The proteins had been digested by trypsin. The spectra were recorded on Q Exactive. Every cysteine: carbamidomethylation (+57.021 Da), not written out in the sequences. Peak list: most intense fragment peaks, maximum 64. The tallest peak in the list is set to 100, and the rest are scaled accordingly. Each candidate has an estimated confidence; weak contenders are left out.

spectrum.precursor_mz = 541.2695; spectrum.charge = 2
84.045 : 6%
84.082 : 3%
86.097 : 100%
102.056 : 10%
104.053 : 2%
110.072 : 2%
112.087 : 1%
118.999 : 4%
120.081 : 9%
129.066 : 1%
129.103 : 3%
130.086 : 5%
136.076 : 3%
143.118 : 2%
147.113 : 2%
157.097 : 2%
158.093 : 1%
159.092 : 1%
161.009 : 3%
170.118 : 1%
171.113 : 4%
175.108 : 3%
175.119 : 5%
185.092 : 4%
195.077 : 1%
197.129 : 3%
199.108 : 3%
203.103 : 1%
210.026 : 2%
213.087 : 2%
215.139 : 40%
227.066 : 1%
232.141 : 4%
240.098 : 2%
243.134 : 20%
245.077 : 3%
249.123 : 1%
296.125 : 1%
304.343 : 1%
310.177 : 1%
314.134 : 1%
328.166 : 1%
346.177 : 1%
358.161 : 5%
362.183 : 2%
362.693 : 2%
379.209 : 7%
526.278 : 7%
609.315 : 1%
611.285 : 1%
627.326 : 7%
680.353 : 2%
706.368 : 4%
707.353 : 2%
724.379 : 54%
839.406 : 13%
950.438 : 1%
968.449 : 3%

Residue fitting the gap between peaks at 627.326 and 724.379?
The gap amounts to 97.053; the matching residue is proline (P) at residue mass 97.053.

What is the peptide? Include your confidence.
{"LEDPTFFGR": 0.99}

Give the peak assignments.
imm L/I (86.097); y6 (724.379); a2 (215.139); b2 (243.134); y7 (839.406); imm E (102.056); imm F (120.081); y4 (526.278); y3 (379.209); y5 (627.326); imm E-H2O (84.045); y1 (175.119); b3 (358.161); PT-CO internal (171.113); DP-CO internal (185.092); y6-H2O (706.368); y2 (232.141); y8 (968.449); PT internal (199.108); ED internal (245.077); DP internal (213.087); y6²⁺ (362.693); y3-NH3 (362.183); y6-NH3 (707.353); DPT-H2O internal (296.125); ED-H2O internal (227.066); PTF internal (346.177); y5-H2O (609.315); y1-NH3 (158.093); imm R-NH3 (112.087); PTF-H2O internal (328.166); DPT internal (314.134); TF internal (249.123); y8-H2O (950.438)

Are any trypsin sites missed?
No missed sites.

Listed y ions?
y1, y2, y3, y4, y5, y6, y7 and y8.

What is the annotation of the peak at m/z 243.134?
m/z 243.134 represents b2, namely the first 2 residues (LE), charge 1+.

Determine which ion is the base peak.
The signal at m/z 86.097 corresponds to imm L/I, namely the immonium ion of leucine or isoleucine.